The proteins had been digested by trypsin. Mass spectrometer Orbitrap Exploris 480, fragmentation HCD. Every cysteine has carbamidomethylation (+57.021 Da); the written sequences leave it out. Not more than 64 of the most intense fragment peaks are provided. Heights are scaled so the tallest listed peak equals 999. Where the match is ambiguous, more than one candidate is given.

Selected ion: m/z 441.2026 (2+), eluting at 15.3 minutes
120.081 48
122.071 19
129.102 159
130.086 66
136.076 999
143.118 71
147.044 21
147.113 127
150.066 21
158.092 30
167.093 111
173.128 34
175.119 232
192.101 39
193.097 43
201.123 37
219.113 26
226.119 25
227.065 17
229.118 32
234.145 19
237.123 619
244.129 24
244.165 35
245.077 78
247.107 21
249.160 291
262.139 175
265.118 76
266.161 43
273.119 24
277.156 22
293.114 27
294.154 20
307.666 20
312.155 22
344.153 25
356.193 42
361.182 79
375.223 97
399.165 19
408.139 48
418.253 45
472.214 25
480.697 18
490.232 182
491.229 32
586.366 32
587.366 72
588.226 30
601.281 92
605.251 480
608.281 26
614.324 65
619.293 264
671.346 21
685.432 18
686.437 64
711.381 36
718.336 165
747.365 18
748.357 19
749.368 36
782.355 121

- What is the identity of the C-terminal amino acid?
  R = arginine.

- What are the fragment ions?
  * 175.119 = y(1)
* 361.182 = y(3)
* 605.251 = y(5)
* 718.336 = y(6)
* 277.156 = b(2)
* 158.092 = y(1)-NH3
* 273.119 = y(2)-NH3
* 344.153 = y(3)-NH3
* 472.214 = y(4)-H2O
* 588.226 = y(5)-NH3
* 249.160 = a(2)
* 201.123 = LD-CO internal
* 227.065 = DE-H2O internal
* 229.118 = LD internal
* 245.077 = DE internal
* 136.076 = Y immonium

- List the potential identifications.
  YLDEADR
Reliability: 98%

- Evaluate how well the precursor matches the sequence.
  The calculated value is m/z 441.2036, and the resulting error is -2.3 ppm.